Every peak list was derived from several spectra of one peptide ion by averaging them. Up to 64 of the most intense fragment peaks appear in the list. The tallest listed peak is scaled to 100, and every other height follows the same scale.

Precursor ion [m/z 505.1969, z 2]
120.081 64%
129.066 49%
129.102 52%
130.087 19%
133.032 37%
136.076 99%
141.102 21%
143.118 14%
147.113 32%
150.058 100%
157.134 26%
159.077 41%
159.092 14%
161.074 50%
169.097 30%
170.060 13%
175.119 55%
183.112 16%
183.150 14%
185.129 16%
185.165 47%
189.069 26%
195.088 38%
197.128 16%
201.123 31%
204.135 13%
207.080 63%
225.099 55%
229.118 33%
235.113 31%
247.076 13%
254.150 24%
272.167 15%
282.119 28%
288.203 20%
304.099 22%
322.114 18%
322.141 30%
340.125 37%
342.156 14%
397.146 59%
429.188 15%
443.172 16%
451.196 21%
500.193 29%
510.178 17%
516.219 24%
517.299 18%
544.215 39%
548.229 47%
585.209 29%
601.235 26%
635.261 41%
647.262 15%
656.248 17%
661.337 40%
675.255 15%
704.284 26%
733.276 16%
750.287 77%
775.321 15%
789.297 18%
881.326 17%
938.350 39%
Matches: {"AGMDSHGFGM": "almost certain"}
Mods: none
Formula: C41H60N12O14S2
Share of listed intensity explained: 36%
Bond coverage: 8 of 9
Species: Escherichia coli
Order not shown by the fragments: H6-G7
Peaks accounted for: 120.081: F immonium | 129.066: b2 | 150.058: y1 | 189.069: y2-H2O | 207.080: y2 | 282.119: internal SHG | 304.099: internal GMD | 322.114: internal DSH-H2O | 340.125: internal DSH | 342.156: internal HGF | 397.146: internal DSHG | 429.188: internal SHGF | 548.229: y5 | 635.261: y6 | 656.248: b7 | 750.287: y7 | 881.326: y8 | 938.350: y9

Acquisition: Origin (species): Escherichia coli. Precursors were fragmented using HCD.